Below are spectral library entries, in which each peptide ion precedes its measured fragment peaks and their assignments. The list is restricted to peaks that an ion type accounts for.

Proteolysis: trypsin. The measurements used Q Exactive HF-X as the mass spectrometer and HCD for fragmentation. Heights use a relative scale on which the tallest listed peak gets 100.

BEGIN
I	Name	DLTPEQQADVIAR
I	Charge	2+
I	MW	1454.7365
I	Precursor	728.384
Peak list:
101.073	3 = immonium Q
102.057	2 = immonium E
171.115	15 = int(TP-CO)
175.121	8 = y1
187.147	18 = int(LT-CO)
199.111	8 = int(TP)
201.126	31 = a2
215.142	7 = int(LT)
227.106	15 = int(PE)
229.121	44 = b2
246.159	9 = y2
302.177	3 = a3
312.158	3 = b3-H2O
315.137	2 = int(QAD)
330.170	16 = b3
355.167	9 = int(PEQ)
359.245	7 = y3
441.749	5 = y8-H2O++
450.755	2 = y8++
458.313	10 = y4
483.228	3 = int(PEQQ)
554.268	3 = int(PEQQA)
554.795	5 = y10-H2O++
555.290	10 = y10-NH3++
563.803	100 = y10++
573.344	8 = y5
605.322	8 = y11-H2O++
614.328	25 = y11++
644.381	15 = y6
669.295	2 = int(PEQQAD)
719.378	4 = prec-H2O++
772.442	16 = y7
883.473	4 = y8-NH3
900.502	18 = y8
1029.548	8 = y9
1126.599	60 = y10
1227.643	4 = y11
END
How sure: very strong, 99%

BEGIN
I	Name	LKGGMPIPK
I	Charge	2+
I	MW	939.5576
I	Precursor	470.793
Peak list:
101.109	2 = immonium K
104.055	3 = immonium M
129.104	100 = y1-H2O
130.088	7 = y1-NH3
147.115	14 = y1
225.163	2 = b2-NH3
226.158	9 = y2-H2O
242.189	8 = b2
244.169	46 = y2
405.736	5 = y8-NH3++
414.250	19 = y8++
454.307	5 = y4
487.278	3 = b5
584.331	5 = b6
642.370	1 = y6
697.414	7 = b7
699.396	47 = y7
827.492	3 = y8
END
How sure: very strong, 99%